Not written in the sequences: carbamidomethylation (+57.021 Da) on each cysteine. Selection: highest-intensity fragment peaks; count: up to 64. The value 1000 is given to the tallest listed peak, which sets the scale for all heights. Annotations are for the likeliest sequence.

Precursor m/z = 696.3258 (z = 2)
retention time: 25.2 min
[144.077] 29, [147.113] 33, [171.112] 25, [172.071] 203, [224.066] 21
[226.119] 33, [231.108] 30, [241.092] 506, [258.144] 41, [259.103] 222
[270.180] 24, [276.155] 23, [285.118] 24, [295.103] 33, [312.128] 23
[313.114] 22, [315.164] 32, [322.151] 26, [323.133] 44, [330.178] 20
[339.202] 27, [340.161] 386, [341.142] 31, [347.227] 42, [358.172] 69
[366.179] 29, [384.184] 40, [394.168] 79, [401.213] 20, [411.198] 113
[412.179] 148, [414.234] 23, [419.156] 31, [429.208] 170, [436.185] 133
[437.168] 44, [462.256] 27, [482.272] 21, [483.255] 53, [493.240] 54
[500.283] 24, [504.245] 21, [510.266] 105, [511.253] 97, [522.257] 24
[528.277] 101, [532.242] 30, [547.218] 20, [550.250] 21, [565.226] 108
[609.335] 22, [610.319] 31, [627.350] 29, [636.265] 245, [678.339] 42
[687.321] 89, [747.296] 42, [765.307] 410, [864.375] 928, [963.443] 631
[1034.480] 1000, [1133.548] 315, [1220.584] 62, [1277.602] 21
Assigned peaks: {"1034.480": "y9", "864.375": "y7", "963.443": "y8", "241.092": "b3-H2O", "765.307": "y6", "340.161": "b4-H2O", "1133.548": "y10", "636.265": "y5", "259.103": "b3", "172.071": "b2", "429.208": "b5", "412.179": "b5-NH3", "436.185": "y3", "411.198": "b5-H2O", "565.226": "y4", "510.266": "b6-H2O", "528.277": "b6", "511.253": "b6-NH3", "687.321": "precursor-H2O^2", "358.172": "b4", "1220.584": "y11", "747.296": "y6-H2O", "258.144": "y2-H2O", "147.113": "y1", "315.164": "int GSVA", "341.142": "b4-NH3", "610.319": "b7-NH3", "419.156": "y3-NH3", "231.108": "a3", "627.350": "b7", "144.077": "a2", "171.112": "int VA", "270.180": "int VAV", "500.283": "a6", "276.155": "y2", "609.335": "b7-H2O", "1277.602": "y12", "401.213": "a5", "330.178": "a4", "547.218": "y4-H2O"}
Candidates:
1. NGSVAVVEAECEK (prob. 99%)
Error: -2.0 ppm | Neutral mass: 1390.637 Da

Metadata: Conditions of this sample: run type: standard. Fragmentation mode: HCD. Sample: chemically synthesised peptides.